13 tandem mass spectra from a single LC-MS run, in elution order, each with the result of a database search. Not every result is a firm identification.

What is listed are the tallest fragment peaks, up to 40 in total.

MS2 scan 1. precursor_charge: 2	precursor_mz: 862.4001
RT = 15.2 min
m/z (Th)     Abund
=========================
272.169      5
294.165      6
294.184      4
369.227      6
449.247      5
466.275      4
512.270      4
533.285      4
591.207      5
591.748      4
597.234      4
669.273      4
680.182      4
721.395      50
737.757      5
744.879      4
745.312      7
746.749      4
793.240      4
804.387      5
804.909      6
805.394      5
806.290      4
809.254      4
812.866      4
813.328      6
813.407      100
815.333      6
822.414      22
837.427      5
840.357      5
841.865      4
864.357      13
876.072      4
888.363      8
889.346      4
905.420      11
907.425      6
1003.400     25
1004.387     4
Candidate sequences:
#1 RHS[Phospho]EQVAN[Deamidated]GPTPPPR	0.80
Annotated peaks:
- 272.169: y2
- 369.227: y3
- 466.275: y4
- 721.395: y7
- 294.165: b2
- 888.363: b7
- 1003.400: b8
- 449.247: y4-NH3
- 905.420: b8-H3PO4
- 669.273: b12-H2O++
- 813.407: precursor-H3PO4++

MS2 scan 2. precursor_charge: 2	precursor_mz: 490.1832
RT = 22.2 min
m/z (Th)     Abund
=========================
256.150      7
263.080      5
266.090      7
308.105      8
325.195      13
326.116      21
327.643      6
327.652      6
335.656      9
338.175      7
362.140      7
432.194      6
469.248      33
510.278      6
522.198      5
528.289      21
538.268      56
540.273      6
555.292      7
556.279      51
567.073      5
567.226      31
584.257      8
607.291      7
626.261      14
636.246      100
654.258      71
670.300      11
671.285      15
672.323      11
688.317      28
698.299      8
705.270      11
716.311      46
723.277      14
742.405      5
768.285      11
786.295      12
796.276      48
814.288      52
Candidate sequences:
#1 RVS[Phospho]SGSC[Carbamidomethyl]F	0.80
#2 RVSS[Phospho]GSC[Carbamidomethyl]F	0.15
Organism: Homo sapiens
Annotated peaks for the first candidate:
- 326.116: y2
- 567.226: b5
- 654.258: b6
- 814.288: b7
- 308.105: y2-H2O
- 325.195: b3-H3PO4
- 469.248: b5-H3PO4
- 556.279: b6-H3PO4
- 636.246: b6-H2O
- 716.311: b7-H3PO4
- 796.276: b7-H2O
- 786.295: a7

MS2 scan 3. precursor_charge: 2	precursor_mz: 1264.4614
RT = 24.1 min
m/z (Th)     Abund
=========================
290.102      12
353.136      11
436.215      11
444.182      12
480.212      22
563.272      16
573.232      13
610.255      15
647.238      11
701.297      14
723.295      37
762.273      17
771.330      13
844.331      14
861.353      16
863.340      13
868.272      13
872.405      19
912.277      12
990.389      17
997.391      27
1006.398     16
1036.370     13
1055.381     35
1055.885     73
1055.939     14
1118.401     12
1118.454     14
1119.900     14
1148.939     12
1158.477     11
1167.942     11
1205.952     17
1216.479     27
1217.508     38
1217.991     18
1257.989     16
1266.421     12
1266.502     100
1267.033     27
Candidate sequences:
#1 DSSQPSC[Carbamidomethyl]VEQSTSS[Phospho]DENEMSDK via the M+1 peak	0.40
#2 DSSQPSC[Carbamidomethyl]VEQSTS[Phospho]SDENEMSDK via the M+1 peak	0.25
#3 DSSQPSC[Carbamidomethyl]VEQST[Phospho]SSDENEMSDK via the M+1 peak	0.10
#4 DSSQPSC[Carbamidomethyl]VEQS[Phospho]TSSDENEMSDK via the M+1 peak	0.10
Organism: Homo sapiens
Annotated peaks for the first candidate:
- 480.212: y4
- 723.295: y6
- 1055.381: y18++
- 290.102: b3
- 762.273: b7
- 861.353: b8
- 990.389: b9
- 1118.454: b10
- 1036.370: y9-H3PO4
- 1006.398: y18-H3PO4++
- 573.232: PSC[Carbamidomethyl]VE internal
- 701.297: PSC[Carbamidomethyl]VEQ internal
- 1055.885: y18++ M+1

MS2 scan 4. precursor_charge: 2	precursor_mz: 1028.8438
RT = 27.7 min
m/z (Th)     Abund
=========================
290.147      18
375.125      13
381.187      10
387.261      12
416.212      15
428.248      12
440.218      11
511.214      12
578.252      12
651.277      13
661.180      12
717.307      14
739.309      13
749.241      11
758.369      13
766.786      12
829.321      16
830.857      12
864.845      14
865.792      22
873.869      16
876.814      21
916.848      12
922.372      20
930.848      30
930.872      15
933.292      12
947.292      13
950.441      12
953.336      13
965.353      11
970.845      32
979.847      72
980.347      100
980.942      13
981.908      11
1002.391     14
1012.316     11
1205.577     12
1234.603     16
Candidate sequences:
#1 DLTHS[Phospho]DSES[Phospho]SLHMS[Phospho]DR	0.10
#2 DLTHS[Phospho]DSESS[Phospho]LHMS[Phospho]DR	0.10
#3 DLTHS[Phospho]DSES[Phospho]S[Phospho]LHMSDR	0.05
#4 DLTHS[Phospho]DS[Phospho]ESS[Phospho]LHMSDR	0.05
Annotated peaks for the first candidate:
- 290.147: y2
- 749.241: b6
- 865.792: y14-H3PO4++
- 651.277: b6-H3PO4
- 979.847: precursor-H3PO4++
- 980.347: precursor-H3PO4++ M+1

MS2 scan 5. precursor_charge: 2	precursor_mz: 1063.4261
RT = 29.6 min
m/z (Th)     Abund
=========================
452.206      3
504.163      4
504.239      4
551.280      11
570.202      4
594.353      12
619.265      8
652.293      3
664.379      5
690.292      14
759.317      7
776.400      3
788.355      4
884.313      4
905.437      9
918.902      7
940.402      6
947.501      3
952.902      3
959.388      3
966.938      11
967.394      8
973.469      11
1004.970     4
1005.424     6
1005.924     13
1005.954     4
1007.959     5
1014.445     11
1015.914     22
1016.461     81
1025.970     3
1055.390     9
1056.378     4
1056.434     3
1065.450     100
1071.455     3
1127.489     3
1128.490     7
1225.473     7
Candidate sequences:
#1 KPVTVS[Phospho]PTT[Phospho]PTS[Phospho]PTEGEAS	0.35
#2 KPVTVS[Phospho]PT[Phospho]TPTS[Phospho]PTEGEAS	0.10
Annotated peaks for the first candidate:
- 690.292: y7
- 1055.390: y10
- 1071.455: b9
- 759.317: y8-H3PO4
- 594.353: b6-H3PO4
- 973.469: b9-H3PO4
- 1014.445: precursor-H3PO4++

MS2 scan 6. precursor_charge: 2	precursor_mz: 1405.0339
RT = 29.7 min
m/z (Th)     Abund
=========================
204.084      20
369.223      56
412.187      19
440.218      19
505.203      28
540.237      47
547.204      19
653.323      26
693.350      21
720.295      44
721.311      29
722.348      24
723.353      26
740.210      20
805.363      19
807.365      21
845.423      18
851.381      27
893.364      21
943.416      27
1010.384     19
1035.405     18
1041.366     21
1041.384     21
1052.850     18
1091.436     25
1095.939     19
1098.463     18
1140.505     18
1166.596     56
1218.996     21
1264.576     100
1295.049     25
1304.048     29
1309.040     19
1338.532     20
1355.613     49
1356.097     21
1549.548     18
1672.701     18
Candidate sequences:
#1 SSSPSGSPGDPSSPTSSVS[Phospho]PGS[Phospho]PPS[Phospho]SPR	0.15
#2 S[Phospho]SSPSGSPGDPSSPTSSVSPGS[Phospho]PPS[Phospho]SPR	0.10
#3 SSS[Phospho]PSGSPGDPSSPTSSVSPGS[Phospho]PPS[Phospho]SPR	0.05
#4 SSSPSGS[Phospho]PGDPSSPTSSVSPGS[Phospho]PPS[Phospho]SPR	0.05
Annotated peaks for the first candidate:
- 720.295: y6
- 1041.384: y9
- 943.416: y9-H3PO4

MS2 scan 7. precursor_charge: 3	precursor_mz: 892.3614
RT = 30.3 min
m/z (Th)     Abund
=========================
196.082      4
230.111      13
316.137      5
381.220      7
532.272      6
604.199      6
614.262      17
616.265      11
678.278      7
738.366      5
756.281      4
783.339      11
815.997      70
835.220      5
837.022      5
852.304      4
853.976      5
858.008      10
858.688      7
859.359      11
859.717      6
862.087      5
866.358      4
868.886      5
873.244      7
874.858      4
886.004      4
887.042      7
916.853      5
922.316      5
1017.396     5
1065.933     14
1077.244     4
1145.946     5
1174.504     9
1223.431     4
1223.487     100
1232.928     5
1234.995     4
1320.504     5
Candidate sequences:
#1 TQPSMVSNPGSC[Carbamidomethyl]SDPQPS[Phospho]PEMKPH	0.60
Annotated peaks:
- 381.220: y3
- 738.366: y6
- 614.262: y10++
- 1065.933: y19++
- 1223.487: y22++
- 815.997: y22+++
- 230.111: b2
- 1174.504: y22-H3PO4++
- 859.717: precursor-H3PO4+++
- 604.199: PGSC[Carbamidomethyl]SD internal

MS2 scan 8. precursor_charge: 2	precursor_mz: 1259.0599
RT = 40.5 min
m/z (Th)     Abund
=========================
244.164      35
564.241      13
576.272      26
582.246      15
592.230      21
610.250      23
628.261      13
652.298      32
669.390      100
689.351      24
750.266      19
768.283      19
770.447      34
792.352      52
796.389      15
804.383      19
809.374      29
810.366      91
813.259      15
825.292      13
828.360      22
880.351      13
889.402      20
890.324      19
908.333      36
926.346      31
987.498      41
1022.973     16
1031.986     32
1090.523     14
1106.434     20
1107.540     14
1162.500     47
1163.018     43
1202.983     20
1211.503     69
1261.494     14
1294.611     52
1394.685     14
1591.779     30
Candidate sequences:
#1 ISSS[Phospho]PSEGTPTVGSYGC[Carbamidomethyl]TPQSLPK	0.60
#2 ISS[Phospho]SPSEGTPTVGSYGC[Carbamidomethyl]TPQSLPK	0.15
#3 IS[Phospho]SSPSEGTPTVGSYGC[Carbamidomethyl]TPQSLPK	0.10
Organism: Homo sapiens
Annotated peaks for the first candidate:
- 244.164: y2
- 669.390: y6
- 770.447: y7
- 987.498: y9
- 1294.611: y12
- 1591.779: y15
- 796.389: y15++
- 1031.986: y20++
- 768.283: b7
- 825.292: b8
- 926.346: b9
- 1022.973: y20-H2O++
- 750.266: b7-H2O
- 828.360: b9-H3PO4
- 908.333: b9-H2O
- 1106.434: b11-H2O

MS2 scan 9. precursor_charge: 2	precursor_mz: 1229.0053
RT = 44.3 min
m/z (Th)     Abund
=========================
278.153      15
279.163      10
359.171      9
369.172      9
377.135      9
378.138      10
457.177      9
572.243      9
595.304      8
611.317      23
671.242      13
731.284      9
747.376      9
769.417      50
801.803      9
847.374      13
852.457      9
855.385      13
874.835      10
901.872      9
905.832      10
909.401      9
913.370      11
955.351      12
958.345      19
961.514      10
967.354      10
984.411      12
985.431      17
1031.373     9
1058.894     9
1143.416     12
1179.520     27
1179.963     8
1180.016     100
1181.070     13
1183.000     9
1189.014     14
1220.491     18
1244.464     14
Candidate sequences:
#1 S[Phospho]NMSVARSDDTLDEEDSFVMK via the M+1 peak	0.65
#2 SNMS[Phospho]VARSDDTLDEEDSFVMK via the M+1 peak	0.10
#3 SNMSVARS[Phospho]DDTLDEEDSFVMK via the M+1 peak	0.05
Organism: Homo sapiens
Annotated peaks for the first candidate:
- 278.153: y2
- 611.317: y5
- 855.385: y7
- 913.370: b8
- 1143.416: b10
- 1244.464: b11
- 572.243: b6-H3PO4
- 958.345: b17-NH3++
- 1031.373: b18-H2O++
- 1179.520: precursor-H3PO4++
- 1180.016: precursor-H3PO4++ M+1

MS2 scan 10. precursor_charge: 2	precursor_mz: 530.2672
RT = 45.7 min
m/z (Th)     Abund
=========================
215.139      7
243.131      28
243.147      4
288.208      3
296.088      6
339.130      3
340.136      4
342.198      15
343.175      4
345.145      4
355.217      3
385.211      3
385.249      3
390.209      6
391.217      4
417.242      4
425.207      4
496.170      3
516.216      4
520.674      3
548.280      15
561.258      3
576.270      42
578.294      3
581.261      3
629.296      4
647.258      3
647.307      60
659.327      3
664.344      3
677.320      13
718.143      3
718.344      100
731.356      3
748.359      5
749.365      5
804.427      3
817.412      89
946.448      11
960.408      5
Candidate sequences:
#1 IEVAAGESAGR	0.99
Mods: none | Formula: C43H74N14O17 | Theoretical neutral mass: 1058.5356 Da | Bonds covered: 6 of 10 | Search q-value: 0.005 | Organism: Homo sapiens
Annotated peaks:
- 390.209: y4
- 576.270: y6
- 647.307: y7
- 718.344: y8
- 817.412: y9
- 946.448: y10
- 243.131: b2
- 342.198: b3
- 629.296: y7-H2O
- 215.139: a2

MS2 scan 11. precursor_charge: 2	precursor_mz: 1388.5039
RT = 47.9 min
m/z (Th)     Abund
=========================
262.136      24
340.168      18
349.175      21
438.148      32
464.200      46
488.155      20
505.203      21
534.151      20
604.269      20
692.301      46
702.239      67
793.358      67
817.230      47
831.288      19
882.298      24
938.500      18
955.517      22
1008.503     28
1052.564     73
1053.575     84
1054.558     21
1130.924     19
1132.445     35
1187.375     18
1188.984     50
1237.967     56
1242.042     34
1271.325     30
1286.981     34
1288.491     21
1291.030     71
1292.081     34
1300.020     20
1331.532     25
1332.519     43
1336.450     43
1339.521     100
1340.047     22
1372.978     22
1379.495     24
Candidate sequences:
#1 NRS[Phospho]PS[Phospho]DSDMEDYS[Phospho]PPPSLSEVAR	0.30
#2 NRS[Phospho]PSDS[Phospho]DMEDYS[Phospho]PPPSLSEVAR	0.10
#3 NRS[Phospho]PSDSDMEDY[Phospho]S[Phospho]PPPSLSEVAR	0.05
#4 NRS[Phospho]PS[Phospho]DS[Phospho]DMEDYSPPPSLSEVAR	0.05
Annotated peaks for the first candidate:
- 955.517: y9
- 1052.564: y10
- 438.148: b3
- 817.230: b6
- 938.500: y9-NH3
- 340.168: b3-H3PO4
- 1339.521: precursor-H3PO4++
- 1379.495: precursor-H2O++
- 1053.575: y10 M+1

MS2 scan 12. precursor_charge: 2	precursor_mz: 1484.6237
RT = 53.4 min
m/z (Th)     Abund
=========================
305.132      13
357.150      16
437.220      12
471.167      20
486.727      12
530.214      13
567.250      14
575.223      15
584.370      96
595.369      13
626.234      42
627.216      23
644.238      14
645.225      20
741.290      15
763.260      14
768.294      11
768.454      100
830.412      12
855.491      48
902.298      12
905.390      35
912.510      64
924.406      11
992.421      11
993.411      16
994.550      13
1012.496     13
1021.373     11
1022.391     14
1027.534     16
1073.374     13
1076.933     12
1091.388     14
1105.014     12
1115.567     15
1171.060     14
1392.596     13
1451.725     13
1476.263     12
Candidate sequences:
#1 MQNNSS[Phospho]PSISPNTSFTS[Phospho]DGSPSPLGGIK via the M+1 peak	0.20
#2 MQNNSS[Phospho]PSISPNTSFT[Phospho]SDGSPSPLGGIK via the M+1 peak	0.15
#3 MQNNSS[Phospho]PSISPNTS[Phospho]FTSDGSPSPLGGIK via the M+1 peak	0.10
#4 MQNNSS[Phospho]PSIS[Phospho]PNTSFTSDGSPSPLGGIK via the M+1 peak	0.10
Annotated peaks for the first candidate:
- 584.370: y6
- 768.454: y8
- 855.491: y9
- 912.510: y10
- 1027.534: y11
- 575.223: b5
- 1105.014: y22-NH3++
- 471.167: b4-NH3
- 644.238: b6-H3PO4
- 741.290: b7-H3PO4
- 1021.373: b9-H2O
- 357.150: QNN internal

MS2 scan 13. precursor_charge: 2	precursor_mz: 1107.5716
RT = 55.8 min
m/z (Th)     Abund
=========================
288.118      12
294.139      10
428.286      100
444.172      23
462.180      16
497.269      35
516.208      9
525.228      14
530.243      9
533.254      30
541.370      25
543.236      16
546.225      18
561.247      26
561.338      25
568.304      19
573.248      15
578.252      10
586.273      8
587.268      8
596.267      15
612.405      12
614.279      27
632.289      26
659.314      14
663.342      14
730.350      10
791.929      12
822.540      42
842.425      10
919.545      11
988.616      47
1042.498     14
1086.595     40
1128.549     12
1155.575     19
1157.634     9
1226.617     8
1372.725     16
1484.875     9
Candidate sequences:
#1 SSTEGVAPLSQAPS[Phospho]PLAIPAIK	0.90
Mods: phosphorylation on S14 | Formula: C95H161N24O34P | Theoretical neutral mass: 2213.1345 Da | Bonds covered: 10 of 21 | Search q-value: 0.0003 | Organism: Homo sapiens
Annotated peaks:
- 428.286: y4
- 541.370: y5
- 612.405: y6
- 822.540: y8
- 1086.595: y10
- 1157.634: y11
- 1372.725: y13
- 791.929: y15++
- 462.180: b5
- 561.247: b6
- 632.289: b7
- 842.425: b9
- 1128.549: b12
- 988.616: y10-H3PO4
- 1484.875: y15-H3PO4
- 444.172: b5-H2O
- 543.236: b6-H2O
- 614.279: b7-H2O
- 533.254: a6
- 288.118: TEG internal
- 497.269: PLSQA internal
- 659.314: PS[Phospho]PLAI internal

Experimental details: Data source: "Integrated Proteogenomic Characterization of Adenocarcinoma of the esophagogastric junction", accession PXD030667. Taxonomy: Homo sapiens. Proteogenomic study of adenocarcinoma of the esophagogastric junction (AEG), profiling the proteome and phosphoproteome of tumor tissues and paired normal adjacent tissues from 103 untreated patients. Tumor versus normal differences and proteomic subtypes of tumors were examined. Proteins were cut into peptides with trypsin. Note that the instrument was autoflex.